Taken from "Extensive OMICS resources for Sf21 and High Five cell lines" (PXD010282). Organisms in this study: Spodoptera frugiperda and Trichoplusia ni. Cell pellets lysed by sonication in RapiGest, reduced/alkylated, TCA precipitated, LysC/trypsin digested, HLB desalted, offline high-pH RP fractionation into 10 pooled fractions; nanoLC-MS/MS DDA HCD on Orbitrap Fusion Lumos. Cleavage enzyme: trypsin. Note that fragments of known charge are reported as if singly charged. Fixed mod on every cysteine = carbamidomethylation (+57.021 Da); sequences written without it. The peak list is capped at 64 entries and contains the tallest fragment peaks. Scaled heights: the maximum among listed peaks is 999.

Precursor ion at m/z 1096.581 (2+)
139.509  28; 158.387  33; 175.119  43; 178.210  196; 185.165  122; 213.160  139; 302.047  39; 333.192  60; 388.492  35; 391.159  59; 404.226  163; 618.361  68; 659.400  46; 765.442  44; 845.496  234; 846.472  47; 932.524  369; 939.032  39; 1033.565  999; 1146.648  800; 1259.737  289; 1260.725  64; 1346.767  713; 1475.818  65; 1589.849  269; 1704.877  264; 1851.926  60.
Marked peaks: y1+ at 175.119 | y3+ at 333.192 | y4+ at 404.226 | y6+ at 618.361 | y9+ at 845.496 | y10+ at 932.524 | y11+ at 1033.565 | y12+ at 1146.648 | y13+ at 1259.737 | y14+ at 1346.767 | y15+ at 1475.818 | y16+ at 1589.849 | y17+ at 1704.877 | y18+ at 1851.926 | b2+ at 213.160 | a2+ at 185.165 | int AGFD at 391.159
Call: IVAGFDNESLLTSGGLTIAGTR (prob. 0.99)
Elemental formula: C95H158N26O33
Calculated monoisotopic mass: 2191.1485 Da
Share of listed intensity explained: 89%
Cleavages seen: 15 of 21
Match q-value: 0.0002
Protein match: Profilin (LOC113493455, A0A7E5VG37)
Residues: 46-67
Measured neutral mass: 2191.147 Da
Stretches of unproven order: I1-V2, A3-G4, G14-L16, T17-I18, G20-T21